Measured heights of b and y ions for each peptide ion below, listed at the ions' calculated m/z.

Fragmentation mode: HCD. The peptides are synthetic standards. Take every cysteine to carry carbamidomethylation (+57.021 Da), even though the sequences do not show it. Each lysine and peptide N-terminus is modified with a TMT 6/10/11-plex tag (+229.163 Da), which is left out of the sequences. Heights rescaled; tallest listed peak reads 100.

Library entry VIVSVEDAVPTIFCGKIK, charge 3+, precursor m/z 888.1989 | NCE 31
BEGIN PEAKS
{329.2386, 19} (b1),
{376.2757, 12} (y1),
{423.8125, 1} (y3^2+),
{442.3227, 18} (b2),
{452.3232, 4} (y4^2+),
{489.3598, 5} (y2),
{532.3386, 5} (y5^2+),
{541.3911, 20} (b3),
{605.8727, 9} (y6^2+),
{628.4232, 12} (b4),
{662.4148, 5} (y7^2+),
{727.4915, 15} (b5),
{761.4650, 100} (y9^2+),
{810.9992, 9} (y10^2+),
{846.5178, 21} (y11^2+),
{856.5341, 8} (b6),
{903.6392, 8} (y4),
{904.0312, 6} (y12^2+),
{968.5526, 11} (y13^2+),
{971.5611, 22} (b7),
{1018.0867, 6} (y14^2+),
{1042.5981, 32} (b8),
{1061.6028, 16} (y15^2+),
{1063.6698, 11} (y5),
{1087.6184, 6} (b16^2+),
{1111.1370, 12} (y16^2+),
{1141.6666, 46} (b9),
{1144.1604, 7} (b17^2+),
{1167.6790, 13} (y17^2+),
{1210.7383, 19} (y6),
{1323.8223, 3} (y7),
{1339.7671, 2} (b11),
{1424.8700, 3} (y8),
{1521.9227, 39} (y9),
{1620.9911, 1} (y10)
END PEAKS

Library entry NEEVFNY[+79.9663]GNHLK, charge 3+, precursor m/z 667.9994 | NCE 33
BEGIN PEAKS
{313.7130, 53} (y3^2+),
{344.2131, 7} (b1),
{370.7345, 16} (y4^2+),
{376.2757, 100} (y1),
{399.2452, 12} (y5^2+),
{473.2557, 9} (b2),
{489.3598, 84} (y2),
{520.7600, 18} (y6^2+),
{577.7815, 16} (y7^2+),
{602.2983, 30} (b3),
{626.4187, 23} (y3),
{651.3157, 18} (y8^2+),
{700.8499, 9} (y9^2+),
{701.3668, 51} (b4),
{740.4617, 6} (y4),
{757.3192, 30} (b10^2+),
{797.4831, 14} (y5),
{813.8612, 5} (b11^2+),
{848.4351, 26} (b5),
{962.4781, 19} (b6),
{1205.5077, 5} (b7),
{1376.5721, 12} (b9)
END PEAKS

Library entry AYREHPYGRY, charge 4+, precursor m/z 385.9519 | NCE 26
BEGIN PEAKS
{296.1626, 5} (b5^3+),
{301.2073, 1} (b1),
{310.6895, 6} (b3^2+),
{328.1635, 59} (y5^2+),
{375.2108, 27} (b4^2+),
{395.2037, 31} (y3),
{443.7403, 100} (b5^2+),
{464.2707, 1} (b2),
{492.2667, 5} (b6^2+),
{558.2671, 64} (y4),
{655.3198, 20} (y5),
{749.4144, 6} (b4)
END PEAKS

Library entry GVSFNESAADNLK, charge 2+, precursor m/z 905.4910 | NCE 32
BEGIN PEAKS
{287.1917, 27} (b1),
{376.2757, 63} (y1),
{386.2601, 46} (b2),
{473.2921, 32} (b3),
{489.3598, 23} (y2),
{603.4027, 100} (y3),
{620.3605, 20} (b4),
{718.4297, 21} (y4),
{734.4034, 24} (b5),
{789.4668, 24} (y5),
{860.5039, 18} (y6),
{863.4460, 39} (b6),
{947.5359, 33} (y7),
{950.4781, 21} (b7),
{1021.5152, 20} (b8),
{1076.5785, 13} (y8),
{1092.5522, 15} (b9),
{1190.6215, 18} (y9),
{1207.5792, 58} (b10),
{1321.6222, 18} (b11),
{1337.6898, 10} (y10),
{1424.7219, 22} (y11),
{1434.7063, 13} (b12),
{1523.7903, 4} (y12)
END PEAKS